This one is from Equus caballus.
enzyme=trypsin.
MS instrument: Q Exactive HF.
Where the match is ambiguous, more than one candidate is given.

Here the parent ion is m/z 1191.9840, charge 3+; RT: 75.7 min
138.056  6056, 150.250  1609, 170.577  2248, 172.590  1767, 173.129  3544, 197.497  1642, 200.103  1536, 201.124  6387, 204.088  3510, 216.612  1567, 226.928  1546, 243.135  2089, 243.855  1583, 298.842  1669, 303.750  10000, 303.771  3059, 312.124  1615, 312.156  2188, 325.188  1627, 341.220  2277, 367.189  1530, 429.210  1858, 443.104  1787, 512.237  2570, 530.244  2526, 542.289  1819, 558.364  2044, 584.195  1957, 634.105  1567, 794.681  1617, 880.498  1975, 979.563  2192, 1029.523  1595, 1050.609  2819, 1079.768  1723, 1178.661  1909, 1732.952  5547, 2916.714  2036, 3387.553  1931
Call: SLEEALSQTAGITQQAIVAQNAAVQAVNAHANILK at M+1, 55%
Neutral mass: 3572.930 Da (M+1 peak)
Ions assigned: 558.364 y5 | 880.498 y8 | 979.563 y9 | 1050.609 y10 | 1178.661 y11 | 1732.952 y17 | 201.124 b2 | 530.244 b5 | 312.156 b3-H2O | 512.237 b5-H2O | 173.129 a2 | 341.220 NIL internal | 429.210 TQQA internal